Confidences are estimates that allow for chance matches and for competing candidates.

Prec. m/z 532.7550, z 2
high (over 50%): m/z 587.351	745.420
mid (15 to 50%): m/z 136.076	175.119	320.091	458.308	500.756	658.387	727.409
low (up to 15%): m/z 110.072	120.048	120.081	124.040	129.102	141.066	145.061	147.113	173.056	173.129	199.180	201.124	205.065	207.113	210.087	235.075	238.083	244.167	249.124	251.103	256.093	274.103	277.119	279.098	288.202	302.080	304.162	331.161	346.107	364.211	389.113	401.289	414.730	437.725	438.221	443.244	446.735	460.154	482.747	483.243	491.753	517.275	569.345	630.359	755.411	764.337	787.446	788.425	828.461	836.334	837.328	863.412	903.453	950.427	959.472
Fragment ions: 145.061 [a2], 173.056 [b2], 175.119 [y1], 205.065 [internal GM[Oxidation]], 235.075 [internal M[Oxidation]S], 256.093 [b3-CH4SO], 288.202 [y2], 302.080 [b3-H2O], 320.091 [b3], 364.211 [y7-H2O²⁺], 389.113 [b4-H2O], 401.289 [y3], 414.730 [y8-CH4SO²⁺], 437.725 [y8-H2O²⁺], 438.221 [y8-NH3²⁺], 446.735 [y8²⁺], 458.308 [y4], 460.154 [b5-H2O], 500.756 [precursor-CH4SO²⁺], 569.345 [y5-H2O], 587.351 [y5], 658.387 [y6], 727.409 [y7-H2O], 745.420 [y7], 828.461 [y8-CH4SO]
Call: DGM[Oxidation]SAEGLLR - 0.99
Mods: oxidation on M3
Mass error: -1.3 ppm
Matched intensity: 62%
Source protein: Regucalcin (Rgn, Q03336)
Taxon: Rattus norvegicus
Stretches of unproven order: D1-G2

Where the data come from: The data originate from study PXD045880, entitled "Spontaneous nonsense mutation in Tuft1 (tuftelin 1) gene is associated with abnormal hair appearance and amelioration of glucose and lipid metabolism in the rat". In terms of species, the sample is from Rattus norvegicus. Proteins were cut into peptides with trypsin. Acquisition: HCD on Orbitrap Exploris 480.